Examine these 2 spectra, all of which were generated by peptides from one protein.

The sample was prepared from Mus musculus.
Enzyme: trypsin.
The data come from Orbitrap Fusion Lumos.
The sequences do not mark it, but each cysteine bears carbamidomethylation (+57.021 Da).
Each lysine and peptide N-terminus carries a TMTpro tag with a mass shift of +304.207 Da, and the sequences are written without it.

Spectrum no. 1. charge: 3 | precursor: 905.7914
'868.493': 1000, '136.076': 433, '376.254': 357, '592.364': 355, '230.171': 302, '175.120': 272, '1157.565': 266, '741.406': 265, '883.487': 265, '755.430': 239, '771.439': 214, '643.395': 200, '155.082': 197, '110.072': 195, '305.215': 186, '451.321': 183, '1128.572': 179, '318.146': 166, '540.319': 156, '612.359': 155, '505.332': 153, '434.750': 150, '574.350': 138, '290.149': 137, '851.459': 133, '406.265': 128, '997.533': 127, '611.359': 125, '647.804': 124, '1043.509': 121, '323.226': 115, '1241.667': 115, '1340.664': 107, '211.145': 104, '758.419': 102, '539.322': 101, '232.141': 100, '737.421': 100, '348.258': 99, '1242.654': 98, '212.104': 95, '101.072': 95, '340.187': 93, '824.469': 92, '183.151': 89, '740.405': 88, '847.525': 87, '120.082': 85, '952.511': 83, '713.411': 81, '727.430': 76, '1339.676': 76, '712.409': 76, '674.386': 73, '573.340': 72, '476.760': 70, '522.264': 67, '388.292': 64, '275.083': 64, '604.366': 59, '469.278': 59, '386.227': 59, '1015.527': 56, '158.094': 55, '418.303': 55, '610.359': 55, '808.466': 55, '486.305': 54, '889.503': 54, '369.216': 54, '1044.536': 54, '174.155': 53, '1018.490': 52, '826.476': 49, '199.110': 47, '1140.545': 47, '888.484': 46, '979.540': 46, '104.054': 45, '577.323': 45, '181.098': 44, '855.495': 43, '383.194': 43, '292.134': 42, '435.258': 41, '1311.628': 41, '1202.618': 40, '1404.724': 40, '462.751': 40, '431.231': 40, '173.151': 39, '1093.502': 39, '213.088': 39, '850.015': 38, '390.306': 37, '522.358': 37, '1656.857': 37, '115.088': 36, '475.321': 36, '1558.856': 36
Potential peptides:
  TVSYQCNPGYLMEPPTSPTIR (confident, 99%)
Identified fragments:
101.072 → immonium Q
104.054 → immonium M
136.076 → immonium Y
155.082 → internal PG
158.094 → y1-NH3+
175.120 → y1+
181.098 → internal PT-H2O
199.110 → internal PT
212.104 → internal NP
275.083 → internal CN
305.215 → whole tag
318.146 → internal PGY
383.194 → internal PPTS
386.227 → y7++
406.265 → b1+
431.231 → internal PGYL
434.750 → y8++
469.278 → y4-NH3+
486.305 → y4+
505.332 → b2+
573.340 → y5+
574.350 → b3-H2O+
592.364 → b3+
674.386 → y6+
727.430 → a4+
737.421 → b4-H2O+
755.430 → b4+
771.439 → y7+
851.459 → y8-NH3+
855.495 → a5+
868.493 → y8+
883.487 → b5+
997.533 → y9+
1015.527 → a6+
1043.509 → b6+
1128.572 → y10+
1140.545 → b7-NH3+
1157.565 → b7+
1241.667 → y11+
1311.628 → b9+
1404.724 → y12+

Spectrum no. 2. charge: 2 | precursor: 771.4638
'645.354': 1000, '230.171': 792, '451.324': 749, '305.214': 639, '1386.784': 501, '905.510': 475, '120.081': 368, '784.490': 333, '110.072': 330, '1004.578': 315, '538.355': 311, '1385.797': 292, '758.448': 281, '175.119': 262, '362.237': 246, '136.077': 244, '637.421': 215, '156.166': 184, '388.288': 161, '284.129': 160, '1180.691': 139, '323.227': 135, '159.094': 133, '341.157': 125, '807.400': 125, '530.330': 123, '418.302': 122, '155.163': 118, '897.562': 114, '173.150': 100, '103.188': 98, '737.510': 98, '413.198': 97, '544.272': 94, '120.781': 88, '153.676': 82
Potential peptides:
  GPADIFVSK (confident, 99%)
Identified fragments:
120.081 → immonium F
305.214 → whole tag
362.237 → b1+
451.324 → y1+
530.330 → b3+
538.355 → y2+
637.421 → y3+
645.354 → b4+
758.448 → b5+
784.490 → y4+
897.562 → y5+
905.510 → b6+
1004.578 → b7+
1180.691 → y8+

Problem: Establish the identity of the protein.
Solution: CUB and sushi domain-containing protein 1 (Csmd1, Q923L3).